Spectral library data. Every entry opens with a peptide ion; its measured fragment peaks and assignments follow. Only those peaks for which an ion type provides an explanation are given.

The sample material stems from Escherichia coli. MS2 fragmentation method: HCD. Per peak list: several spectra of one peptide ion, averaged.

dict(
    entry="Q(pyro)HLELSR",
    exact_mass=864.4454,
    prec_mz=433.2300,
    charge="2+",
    mz=[102.055, 110.071, 112.087, 158.092, 173.129, 175.119, 183.113, 201.123, 221.104, 223.156, 245.125, 249.098, 251.150, 262.151, 334.187, 357.224, 358.209, 362.182, 375.235, 377.714, 424.224, 486.268, 487.255, 491.224, 504.278, 599.352, 617.362],
    intensity=[30, 326, 48, 125, 21, 344, 20, 56, 822, 42, 148, 1000, 27, 121, 34, 24, 56, 122, 236, 43, 23, 97, 24, 61, 438, 37, 525],
    annotation=["immonium E", "immonium H", "immonium R-NH3", "y1-NH3", "int. LS-CO", "y1", "int. LS-H2O", "int. LS", "a2", "int. HL-CO", "y2-NH3", "b2", "int. HL", "y2", "a3", "y3-H2O", "y3-NH3", "b3", "y3", "y6^2+", "precursor-H2O^2+", "y4-H2O", "y4-NH3", "b4", "y4", "y5-H2O", "y5"]
)
Match confidence: 99%

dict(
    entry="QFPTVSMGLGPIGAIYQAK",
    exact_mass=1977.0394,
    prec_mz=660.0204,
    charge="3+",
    mz=[136.076, 147.113, 155.081, 181.097, 183.149, 199.108, 201.123, 211.144, 218.150, 248.139, 258.124, 276.134, 292.128, 329.182, 339.203, 346.208, 355.233, 367.197, 385.207, 509.272, 573.308, 622.354, 693.392, 750.414, 830.385, 848.397, 863.495, 960.552, 1000.489, 1017.573],
    intensity=[186, 111, 383, 193, 562, 63, 53, 101, 186, 266, 86, 83, 95, 73, 133, 150, 60, 67, 65, 279, 68, 118, 241, 1000, 57, 170, 272, 325, 114, 304],
    annotation=["immonium Y", "y1", "int. GP", "int. PT-H2O", "int. PI-CO", "int. PT", "y2-NH3", "int. PI", "y2", "a2", "b2-H2O", "b2", "int. YQ", "y3-NH3", "int. PIGA", "y3", "int. IGAI", "y7-NH3^2+", "int. PTVS", "y4", "b5", "y5", "y6", "y7", "b8-H2O", "b8", "y8", "y9", "b10-H2O", "y10"]
)
Match confidence: 99%